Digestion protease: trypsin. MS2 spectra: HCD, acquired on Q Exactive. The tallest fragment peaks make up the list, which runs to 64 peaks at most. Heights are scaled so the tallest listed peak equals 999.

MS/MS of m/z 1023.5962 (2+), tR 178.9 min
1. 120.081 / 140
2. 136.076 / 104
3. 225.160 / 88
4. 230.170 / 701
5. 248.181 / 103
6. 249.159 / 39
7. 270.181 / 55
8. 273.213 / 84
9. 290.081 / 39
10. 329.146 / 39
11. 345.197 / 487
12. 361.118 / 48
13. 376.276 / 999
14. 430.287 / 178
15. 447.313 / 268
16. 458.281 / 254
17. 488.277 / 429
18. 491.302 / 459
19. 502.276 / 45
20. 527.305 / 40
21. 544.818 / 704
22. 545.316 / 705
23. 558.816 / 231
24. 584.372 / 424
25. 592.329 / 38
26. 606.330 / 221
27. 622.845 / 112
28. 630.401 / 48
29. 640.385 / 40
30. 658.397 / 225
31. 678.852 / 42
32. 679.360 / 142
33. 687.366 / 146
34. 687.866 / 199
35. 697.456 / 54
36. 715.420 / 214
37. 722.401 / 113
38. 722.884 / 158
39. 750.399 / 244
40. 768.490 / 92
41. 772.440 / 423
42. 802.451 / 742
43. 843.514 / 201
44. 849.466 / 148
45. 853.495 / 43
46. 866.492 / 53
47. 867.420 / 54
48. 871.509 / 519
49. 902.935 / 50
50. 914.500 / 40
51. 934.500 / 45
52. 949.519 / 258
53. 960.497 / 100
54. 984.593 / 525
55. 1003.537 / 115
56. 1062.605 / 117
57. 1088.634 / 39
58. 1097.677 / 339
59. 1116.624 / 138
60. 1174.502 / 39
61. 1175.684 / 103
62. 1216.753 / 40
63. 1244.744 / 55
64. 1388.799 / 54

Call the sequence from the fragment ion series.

Neutral precursor mass: 2045.178 Da, from m/z 1023.5962 at charge 2+.

In the y series, reading runs from the C-terminus and begins at water plus a proton (19.018):
y1 376.276: +357.258 = K(+229.16)
y2 491.302: +115.026 = D
y3 606.330: +115.028 = D
y5 802.451: +196.121 = a gap, perhaps P + V
y6 949.519: +147.068 = F
y7 1062.605: +113.086 = L/I
y8 1175.684: +113.079 = L/I
y? 1388.799: +213.115 = a gap, perhaps G + R, or N + V
Last y -> MH+ (whole peptide): 657.39 = an unresolved gap

From the N-terminus, the b series, with one proton (1.007) as its origin:
b1 345.197: +344.190 = D with the terminal +229.16
b2 458.281: +113.084 = L/I
b3 545.316: +87.035 = S
b4 658.397: +113.081 = L/I
b5 715.420: +57.023 = G
b6 772.440: +57.020 = G
b7 871.509: +99.069 = V
b8 984.593: +113.084 = L/I
b9 1097.677: +113.084 = L/I
b10 1244.744: +147.067 = F

So far the sequence reads (tmt)-DLSLGGVLLF[gap 196.121]DDK(tmt), with masses in place of the unread parts. I and L are not distinguished.

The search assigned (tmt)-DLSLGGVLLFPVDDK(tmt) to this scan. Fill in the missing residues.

PV accounts for the 196.121 gap (calc. 196.121).
Calculated mass 2045.181 Da; observed 2045.178 Da.

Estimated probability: 0.99
Annotation: 376.276 = y1+ | 491.302 = y2+ | 606.330 = y3+ | 802.451 = y5+ | 949.519 = y6+ | 1062.605 = y7+ | 1175.684 = y8+ | 1388.799 = y11+ | 345.197 = b1+ | 458.281 = b2+ | 545.316 = b3+ | 658.397 = b4+ | 715.420 = b5+ | 772.440 = b6+ | 871.509 = b7+ | 984.593 = b8+ | 1097.677 = b9+ | 1244.744 = b10+ | 527.305 = b3-H2O+ | 640.385 = b4-H2O+ | 853.495 = b7-H2O+ | 430.287 = a2+ | 630.401 = a4+ | 843.514 = a7+ | 1216.753 = a10+ | 270.181 = int GVL | 120.081 = F immonium | 230.170 = cleaved tag